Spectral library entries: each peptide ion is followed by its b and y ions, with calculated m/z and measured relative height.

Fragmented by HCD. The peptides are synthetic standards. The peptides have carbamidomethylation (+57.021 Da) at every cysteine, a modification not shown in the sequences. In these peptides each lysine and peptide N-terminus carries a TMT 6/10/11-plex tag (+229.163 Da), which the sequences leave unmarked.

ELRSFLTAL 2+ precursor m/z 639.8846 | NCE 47
132.10	58	y1
203.14	38	y2
304.19	5	y3
358.22	40	b4^2+
359.21	100	b1
431.75	31	b5^2+
472.30	55	b2
488.29	14	b6^2+
538.82	12	b7^2+
574.34	5	b8^2+
628.40	6	b3
715.43	6	b4
807.47	20	y7
862.50	8	b5
920.56	20	y8
975.58	3	b6
1076.63	3	b7

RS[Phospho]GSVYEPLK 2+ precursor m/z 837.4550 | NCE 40
376.28	79	y1
386.27	43	b1
489.36	8	y2
586.41	100	y3
715.46	15	y4
878.52	12	y5
977.59	2	y6
1121.64	7	y8

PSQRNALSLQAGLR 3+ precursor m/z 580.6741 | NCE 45
175.12	100	y1
288.20	5	y2
345.22	7	y3
349.71	11	b4^2+
406.73	8	b5^2+
414.26	21	b2
416.26	17	y4
442.25	9	b6^2+
498.79	12	b7^2+
542.31	47	b3
544.32	18	y5
598.85	13	b9^2+
599.85	5	y11^2+
657.40	17	y6
662.88	20	b10^2+
663.88	7	y12^2+
698.40	7	b11^2+
707.40	4	y13^2+
726.91	4	b12^2+
744.44	42	y7
783.45	10	b13^2+
857.52	18	y8
883.49	3	b6
928.56	15	y9
1042.60	20	y10
1083.61	4	b8
1196.69	3	b9